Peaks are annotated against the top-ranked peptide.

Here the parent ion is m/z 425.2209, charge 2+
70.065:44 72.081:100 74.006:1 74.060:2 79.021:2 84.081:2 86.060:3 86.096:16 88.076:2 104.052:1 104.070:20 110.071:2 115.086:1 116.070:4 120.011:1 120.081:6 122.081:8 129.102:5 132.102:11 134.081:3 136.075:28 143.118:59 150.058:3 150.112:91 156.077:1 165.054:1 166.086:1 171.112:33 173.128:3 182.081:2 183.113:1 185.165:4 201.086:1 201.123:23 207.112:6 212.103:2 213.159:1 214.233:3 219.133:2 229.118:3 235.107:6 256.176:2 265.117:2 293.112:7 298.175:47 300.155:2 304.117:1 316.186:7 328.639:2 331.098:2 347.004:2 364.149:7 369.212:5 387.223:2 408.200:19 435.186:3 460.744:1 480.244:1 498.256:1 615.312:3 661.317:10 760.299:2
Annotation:
72.081 → imm(V)
143.118 → a2
298.175 → y3-H2O
70.065 → imm(P)
171.112 → b2
136.075 → imm(Y)
201.123 → y2-H2O
86.096 → imm(L/I)
132.102 → y1
661.317 → y6-H2O
293.112 → internal YE
316.186 → y3
364.149 → internal AYE
235.107 → internal AY
207.112 → internal AY-CO
369.212 → y4-H2O
435.186 → internal AYEA
219.133 → y2
265.117 → internal YE-CO
387.223 → y4
201.086 → internal EA
498.256 → y5-H2O
Best candidate: VAYEAPSL, probability 0.98
PTMs: none | Molecular formula: C39H60N8O13 | Calculated monoisotopic mass: 848.4280 Da | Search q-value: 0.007 | Source protein: Proteasome subunit beta type-4 (PSMB4, P28070) | Location: 175-182 | Order not shown by the fragments: V1-A2, Y3-E4

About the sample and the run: The study's record names Homo sapiens and Human immunodeficiency virus 1. Experimental condition: strain: CD4.221-C*12:02; material: B lymphoblastoid cells; treatment: HIV-1 NL4-3 infection; genotype: virus wild type; time: 3 days post infection; extract: HLA class I peptides (W6/32 immunoprecipitation); fraction: even fraction pool. Was there a digestion step? No, the peptides were measured without protease treatment. Note that the instrument was Q Exactive HF.